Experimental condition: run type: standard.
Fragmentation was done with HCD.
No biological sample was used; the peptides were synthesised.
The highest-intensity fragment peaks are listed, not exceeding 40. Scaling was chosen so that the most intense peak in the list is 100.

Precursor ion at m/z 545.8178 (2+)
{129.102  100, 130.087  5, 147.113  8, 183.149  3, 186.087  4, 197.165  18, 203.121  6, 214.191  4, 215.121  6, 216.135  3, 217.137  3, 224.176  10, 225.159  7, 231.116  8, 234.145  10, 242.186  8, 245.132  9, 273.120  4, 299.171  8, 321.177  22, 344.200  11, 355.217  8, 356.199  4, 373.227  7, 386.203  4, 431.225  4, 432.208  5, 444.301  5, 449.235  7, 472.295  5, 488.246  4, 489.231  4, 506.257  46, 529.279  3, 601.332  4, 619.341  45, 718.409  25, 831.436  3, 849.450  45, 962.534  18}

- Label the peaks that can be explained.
    147.113 y1 +K
  234.145 y2 +S
  321.177 y3 +S
  449.235 y4 +Q
  506.257 y5 +G
  619.341 y6 +I
  718.409 y7 +V
  849.450 y8 +M
  962.534 y9 +L
  242.186 b2 +KL
  373.227 b3 +M
  472.295 b4 +V
  129.102 y1-H2O
  130.087 y1-NH3
  216.135 y2-H2O
  431.225 y4-H2O
  432.208 y4-NH3
  488.246 y5-H2O
  489.231 y5-NH3
  601.332 y6-H2O
  831.436 y8-H2O
  224.176 b2-H2O
  225.159 b2-NH3
  355.217 b3-H2O
  356.199 b3-NH3
  214.191 a2
  444.301 a4
  186.087 int(GQ)
  203.121 int(MV-CO)
  217.137 int(LM-CO)
  231.116 int(MV)
  245.132 int(LM)
  273.120 int(GQS)
  299.171 int(IGQ)
  344.200 int(LMV)
  386.203 int(IGQS)

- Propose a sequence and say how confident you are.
  KLMVIGQSSK
Match probability: 99%